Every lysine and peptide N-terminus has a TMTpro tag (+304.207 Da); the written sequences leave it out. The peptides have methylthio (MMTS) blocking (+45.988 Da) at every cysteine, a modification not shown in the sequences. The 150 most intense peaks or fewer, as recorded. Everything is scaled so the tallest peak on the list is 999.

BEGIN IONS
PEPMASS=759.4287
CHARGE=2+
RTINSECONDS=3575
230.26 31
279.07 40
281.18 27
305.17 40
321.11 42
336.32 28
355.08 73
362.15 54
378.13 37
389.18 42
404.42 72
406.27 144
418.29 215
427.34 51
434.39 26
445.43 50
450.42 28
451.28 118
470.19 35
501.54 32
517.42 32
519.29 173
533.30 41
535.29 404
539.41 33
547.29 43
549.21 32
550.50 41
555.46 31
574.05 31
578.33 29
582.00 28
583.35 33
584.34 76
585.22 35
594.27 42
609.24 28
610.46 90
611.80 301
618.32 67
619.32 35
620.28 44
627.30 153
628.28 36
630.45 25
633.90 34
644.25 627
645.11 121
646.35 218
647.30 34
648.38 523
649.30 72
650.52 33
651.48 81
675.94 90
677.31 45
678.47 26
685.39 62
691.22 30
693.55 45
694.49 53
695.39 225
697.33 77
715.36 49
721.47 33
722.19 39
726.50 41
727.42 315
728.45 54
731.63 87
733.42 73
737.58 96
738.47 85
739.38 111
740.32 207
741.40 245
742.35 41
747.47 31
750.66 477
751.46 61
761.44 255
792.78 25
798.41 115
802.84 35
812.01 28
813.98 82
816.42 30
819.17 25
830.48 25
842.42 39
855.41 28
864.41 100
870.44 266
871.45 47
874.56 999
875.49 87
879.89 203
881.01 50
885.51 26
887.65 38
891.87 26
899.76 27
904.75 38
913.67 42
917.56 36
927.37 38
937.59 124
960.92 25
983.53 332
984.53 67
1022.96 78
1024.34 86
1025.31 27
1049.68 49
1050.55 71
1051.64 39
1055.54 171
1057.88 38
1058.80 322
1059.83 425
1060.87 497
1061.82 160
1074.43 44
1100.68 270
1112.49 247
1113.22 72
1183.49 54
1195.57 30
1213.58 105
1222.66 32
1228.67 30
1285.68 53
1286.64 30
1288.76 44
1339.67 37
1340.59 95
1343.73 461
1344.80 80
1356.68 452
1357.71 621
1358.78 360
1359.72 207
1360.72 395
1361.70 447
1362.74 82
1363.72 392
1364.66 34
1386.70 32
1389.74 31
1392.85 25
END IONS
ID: TELILPEQDR
Certainty: 0.99
PTMs: only the fixed ones | Chemical formula: C60[13C]7H113N15[15N]2O22 | Theoretical neutral mass: 1516.8422 Da | Backbone bonds with an ion: 9 of 9 | From protein: Protein AHNAK2 (AHNAK2, Q8IVF2) | Species: Homo sapiens
What each peak is: y3 (418.29), y4 (547.29), y5 (644.25), y7 (870.44), y8 (983.53), y9 (1112.49), b1 (406.27), b2 (535.29), b3 (648.38), b4 (761.44), b5 (874.56), b7 (1100.68), b8 (1228.67), b9 (1343.73), y5-NH3 (627.30), y6-H2O (739.38), y6-NH3 (740.32), b3-H2O (630.45), a3 (620.28), a4 (733.42), precursor-H2O^2 (750.66), y5-NH3 13C (628.28), y5 13C (645.11), b3 13C (649.30), y7 13C (871.45), b5 13C (875.49), y8 13C (984.53), b9 13C (1344.80)

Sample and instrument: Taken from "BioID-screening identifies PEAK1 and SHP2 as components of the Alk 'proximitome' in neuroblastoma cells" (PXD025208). The biological material was derived from Homo sapiens. Recorded for this sample: strain: neuroblastoma cell line expressing inducible ALK-BirA*; material: cells; extract: streptavidin pull-down of biotinylated proteins. The sample was digested using trypsin. Fragmentation was carried out by CID, with Orbitrap Fusion Lumos as the instrument. Low-resolution MS/MS; allow 0.5 m/z on fragment masses.